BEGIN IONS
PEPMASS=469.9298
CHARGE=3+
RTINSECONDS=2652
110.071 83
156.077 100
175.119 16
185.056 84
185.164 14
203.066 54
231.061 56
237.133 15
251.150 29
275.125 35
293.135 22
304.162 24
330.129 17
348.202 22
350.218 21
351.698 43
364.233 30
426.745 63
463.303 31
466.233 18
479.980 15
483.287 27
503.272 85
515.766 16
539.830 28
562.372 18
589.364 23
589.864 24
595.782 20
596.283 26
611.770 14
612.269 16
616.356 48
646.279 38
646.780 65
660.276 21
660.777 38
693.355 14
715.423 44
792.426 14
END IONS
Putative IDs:
1. DDVILHVLPLHH (confidence 99%)
Modified residues: none | Elemental formula: C65H102N18O17 | Theoretical neutral mass: 1406.7670 Da | Precursor error: +0.4 ppm | Share of listed intensity explained: 64% | Bonds covered: 9 of 11 | Protein match: Malonate--CoA ligase ACSF3, mitochondrial (ACSF3, Q4G176) | Position in protein: 235-246 | Protein's organism: Homo sapiens | Residues the ladder does not order: P9-L10
What each peak is: 156.08 y1, 293.14 y2, 503.27 y4, 616.36 y5, 715.42 y6, 426.75 y7++, 483.29 y8++, 539.83 y9++, 589.36 y10++, 231.06 b2, 330.13 b3, 693.36 b6, 792.43 b7, 275.13 y2-H2O, 203.07 a2, 237.13 int(HV), 251.15 int(LH), 348.20 int(PLH), 350.22 int(LHV), 364.23 int(ILH), 463.30 int(VILH), 110.07 imm(H), 589.86 y10++ isotope

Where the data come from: The sample was obtained from Homo sapiens. For these spectra the fragmentation method was HCD.